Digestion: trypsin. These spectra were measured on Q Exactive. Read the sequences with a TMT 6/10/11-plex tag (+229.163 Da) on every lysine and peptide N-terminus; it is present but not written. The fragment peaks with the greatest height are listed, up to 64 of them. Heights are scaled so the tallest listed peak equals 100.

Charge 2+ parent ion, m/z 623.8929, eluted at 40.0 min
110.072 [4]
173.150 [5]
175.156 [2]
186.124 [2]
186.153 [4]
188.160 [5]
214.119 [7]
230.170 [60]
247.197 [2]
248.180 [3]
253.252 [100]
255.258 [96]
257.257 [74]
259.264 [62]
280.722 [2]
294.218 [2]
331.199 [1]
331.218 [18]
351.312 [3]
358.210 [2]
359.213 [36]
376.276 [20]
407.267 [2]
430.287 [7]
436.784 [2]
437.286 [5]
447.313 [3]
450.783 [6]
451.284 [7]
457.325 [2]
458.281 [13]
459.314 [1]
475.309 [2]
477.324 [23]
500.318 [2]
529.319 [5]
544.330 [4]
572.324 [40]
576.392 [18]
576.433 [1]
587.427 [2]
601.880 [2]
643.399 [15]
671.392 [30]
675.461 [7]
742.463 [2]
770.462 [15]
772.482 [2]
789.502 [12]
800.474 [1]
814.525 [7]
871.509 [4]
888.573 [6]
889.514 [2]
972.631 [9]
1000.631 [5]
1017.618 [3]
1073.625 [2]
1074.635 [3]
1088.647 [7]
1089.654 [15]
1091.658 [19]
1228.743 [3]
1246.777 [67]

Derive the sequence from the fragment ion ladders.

The precursor ion at m/z 623.8929 carries charge 2+, so its neutral mass is 1245.771 Da.

Stepping through the y ions from the C-terminus, beginning from water plus a proton (19.018):
y1 376.276: +357.258 = K(+229.16)
y2 477.324: +101.048 = T
y3 576.392: +99.068 = V
y4 675.461: +99.069 = V
y5 789.502: +114.041 = N
y6 888.573: +99.071 = V
Delta mass, final y ion to intact peptide (MH+): 358.21 = E with the terminal +229.16

b ladder (N-terminus first), start = proton (1.007):
b1 359.213: +358.206 = E with the terminal +229.16
b2 458.281: +99.068 = V
b3 572.324: +114.043 = N
b4 671.392: +99.068 = V
b5 770.462: +99.070 = V
b6 871.509: +101.047 = T
Interval from the last b ion to the full peptide (MH+ less H2O): 357.26 = K(+229.16)

The matched sequence, EVNVVTK, has a theoretical mass of 1245.770 Da.

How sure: near certain
Ion assignments: 376.28 (y1); 477.32 (y2); 576.39 (y3); 675.46 (y4); 789.50 (y5); 888.57 (y6); 359.21 (b1); 458.28 (b2); 572.32 (b3); 671.39 (b4); 770.46 (b5); 871.51 (b6); 459.31 (y2-H2O); 772.48 (y5-NH3); 331.22 (a1); 430.29 (a2); 544.33 (a3); 643.40 (a4); 742.46 (a5); 1246.78 (parent); 230.17 (tag ion)